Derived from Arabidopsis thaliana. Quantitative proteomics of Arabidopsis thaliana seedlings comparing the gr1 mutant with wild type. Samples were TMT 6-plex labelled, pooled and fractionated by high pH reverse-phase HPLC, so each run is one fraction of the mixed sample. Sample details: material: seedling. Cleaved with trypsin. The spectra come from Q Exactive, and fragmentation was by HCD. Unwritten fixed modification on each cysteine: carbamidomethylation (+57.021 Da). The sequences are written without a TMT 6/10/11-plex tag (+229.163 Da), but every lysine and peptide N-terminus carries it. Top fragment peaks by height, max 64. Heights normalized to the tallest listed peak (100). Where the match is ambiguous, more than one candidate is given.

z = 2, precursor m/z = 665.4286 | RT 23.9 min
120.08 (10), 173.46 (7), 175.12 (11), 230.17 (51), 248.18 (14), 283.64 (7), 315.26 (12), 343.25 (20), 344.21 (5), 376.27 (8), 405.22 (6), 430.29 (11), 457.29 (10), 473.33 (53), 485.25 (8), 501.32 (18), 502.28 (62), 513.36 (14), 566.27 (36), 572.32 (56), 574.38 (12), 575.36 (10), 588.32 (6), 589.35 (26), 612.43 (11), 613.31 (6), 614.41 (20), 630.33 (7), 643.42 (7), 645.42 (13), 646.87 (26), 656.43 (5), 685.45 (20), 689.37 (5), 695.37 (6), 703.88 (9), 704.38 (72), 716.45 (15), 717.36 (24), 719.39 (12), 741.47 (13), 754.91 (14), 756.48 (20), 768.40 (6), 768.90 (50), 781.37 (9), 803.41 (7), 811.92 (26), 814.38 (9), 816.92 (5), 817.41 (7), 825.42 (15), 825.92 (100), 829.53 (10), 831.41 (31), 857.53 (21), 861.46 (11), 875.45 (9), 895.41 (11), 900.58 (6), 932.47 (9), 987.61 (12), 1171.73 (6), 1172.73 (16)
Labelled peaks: y1 +K 376.27, y2 +P 473.33, y3 +T 574.38, y4 +A 645.42, y5 +A 716.45, y6 +L 829.53, y7 +A 900.58, y8 +S 987.61, b1 +L 343.25, b2 +S 430.29, b3 +A 501.32, b4 +L 614.41, b5 +A 685.45, b6 +A 756.48, b7 +T 857.53, a1 315.26, prec-H2O++ 656.43, cleaved tag 230.17
Candidate: LSALAATPK (high, 99%)
Modified residues: only the fixed ones
Chemical formula: C55[13C]8H110N12[15N]2O16
Calculated monoisotopic mass: 1328.8433 Da
Backbone bonds with an ion: 8 of 8
Measured neutral mass: 1328.843 Da
Order not shown by the fragments: none